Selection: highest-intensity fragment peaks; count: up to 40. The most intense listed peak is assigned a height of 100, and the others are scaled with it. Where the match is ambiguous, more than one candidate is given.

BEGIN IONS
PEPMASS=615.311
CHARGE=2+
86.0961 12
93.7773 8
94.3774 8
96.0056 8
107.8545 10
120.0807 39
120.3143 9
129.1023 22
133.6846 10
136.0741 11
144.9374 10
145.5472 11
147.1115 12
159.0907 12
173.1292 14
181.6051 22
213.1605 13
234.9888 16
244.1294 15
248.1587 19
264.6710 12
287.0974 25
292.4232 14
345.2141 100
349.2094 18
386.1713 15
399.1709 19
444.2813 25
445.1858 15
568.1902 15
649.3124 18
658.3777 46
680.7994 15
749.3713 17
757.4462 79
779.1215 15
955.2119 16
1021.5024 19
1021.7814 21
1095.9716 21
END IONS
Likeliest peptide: GDNWVDVVPTK
Reliability: very high, 99%
Explained intensity: 42%
Bond coverage: 7 of 10
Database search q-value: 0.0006
From protein: Flagellar filament outer layer protein FlaA, putative (TDE_1408, Q73MU9)
Residues the ladder does not order: G1-N3, D6-V7
Annotated peaks: y1 at 147.1115; y2 at 248.1587; y3 at 345.2141; y4 at 444.2813; y6 at 658.3777; y7 at 757.4462; b3 at 287.0974; y1-H2O at 129.1023; W immonium at 159.0907

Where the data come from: The digestion used trypsin. The instrument used was LTQ Orbitrap. Fragment m/z values are singly charged equivalents where a charge could be assigned, and as recorded otherwise.